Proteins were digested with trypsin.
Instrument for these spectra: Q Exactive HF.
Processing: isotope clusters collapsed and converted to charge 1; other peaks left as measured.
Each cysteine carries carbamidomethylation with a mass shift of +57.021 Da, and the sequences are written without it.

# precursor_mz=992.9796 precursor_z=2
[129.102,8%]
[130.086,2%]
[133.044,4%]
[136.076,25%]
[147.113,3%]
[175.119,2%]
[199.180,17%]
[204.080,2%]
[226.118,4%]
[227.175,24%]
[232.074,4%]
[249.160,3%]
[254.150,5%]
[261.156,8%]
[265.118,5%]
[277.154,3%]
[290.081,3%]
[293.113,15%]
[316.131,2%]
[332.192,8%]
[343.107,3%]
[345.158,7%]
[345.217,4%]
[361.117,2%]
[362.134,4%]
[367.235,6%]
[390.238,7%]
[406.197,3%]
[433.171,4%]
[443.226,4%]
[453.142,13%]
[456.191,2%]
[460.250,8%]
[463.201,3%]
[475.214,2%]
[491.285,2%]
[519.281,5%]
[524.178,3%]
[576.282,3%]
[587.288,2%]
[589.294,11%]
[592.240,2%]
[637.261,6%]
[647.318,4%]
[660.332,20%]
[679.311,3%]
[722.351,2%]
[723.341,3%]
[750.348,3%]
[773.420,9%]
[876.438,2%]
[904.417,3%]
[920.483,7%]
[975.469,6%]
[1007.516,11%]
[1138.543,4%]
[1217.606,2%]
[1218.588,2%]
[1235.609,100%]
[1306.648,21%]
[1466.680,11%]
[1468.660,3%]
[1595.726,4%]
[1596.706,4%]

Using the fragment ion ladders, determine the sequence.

Precursor (2+) at m/z 992.9796: neutral mass 1983.945 Da.

y ions, from the C-terminus, starting at water plus a proton (19.018):
y1 147.113: +128.095 = K
y? 261.156: +114.043 = maybe N, or G + G
y? 332.192: +71.036 = A
y? 460.250: +128.058 = Q
y? 589.294: +129.044 = E
y? 660.332: +71.038 = A
y? 773.420: +113.088 = L/I
y? 920.483: +147.063 = F
y? 1007.516: +87.033 = S
y? 1235.609: +228.093 = maybe D + L/I, or E + V, or M + P, or N + N; order not shown
y? 1306.648: +71.039 = A
y? 1466.680: +160.032 = C(+57.02)
y? 1595.726: +129.046 = E
Step from the final y ion to the whole peptide (MH+): 389.23 = a gap of unknown composition

b ladder (N-terminus first), start = proton (1.007):
b2 227.175: +226.168 = maybe L/I + L/I
b3 390.238: +163.063 = Y
b4 519.281: +129.043 = E
b5 679.311: +160.030 = C(+57.02)
b6 750.348: +71.037 = A

So far the sequence reads {226.168}YECA{228.093}SFLAEQA{114.043}K, with masses in place of the unread parts. Mass does not tell L from I, so L stands for either.

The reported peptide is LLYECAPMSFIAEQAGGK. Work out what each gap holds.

The gap of 226.168 is LL, calculated 226.168.
The gap of 228.093 is PM, calculated 228.093.
The gap of 114.043 is GG, calculated 114.043.
Calculated mass 1983.943 Da; observed 1983.945 Da.

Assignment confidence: very high, 99%
Ions assigned:
- 1235.609: y12
- 136.076: Imm-Y
- 227.175: b2
- 1306.648: y13
- 660.332: y7
- 199.180: a2
- 293.113: internal YE
- 453.142: internal YEC
- 589.294: y6
- 1466.680: y14
- 1007.516: y10
- 773.420: y8
- 261.156: y3
- 460.250: y5
- 332.192: y4
- 129.102: y1-18
- 390.238: b3
- 920.483: y9
- 519.281: b4
- 265.118: internal YE-28
- 443.226: y5-17
- 647.318: internal PMSFIA
- 133.044: Imm-C(cam)
- 1595.726: y15
- 232.074: internal CA
- 277.154: internal LY
- 290.081: internal EC
- 524.178: internal YECA
- 406.197: internal LYE
- 750.348: b6
- 576.282: internal PMSFI
- 463.201: internal PMSF
- 147.113: y1
- 343.107: internal ECA-18
- 249.160: internal LY-28
- 679.311: b5
- 1218.588: y12-17
- 204.080: internal CA-28
- 130.086: y1-17
- 316.131: internal PMS
- 722.351: a6
- 491.285: a4
- 361.117: internal ECA
- 1217.606: y12-18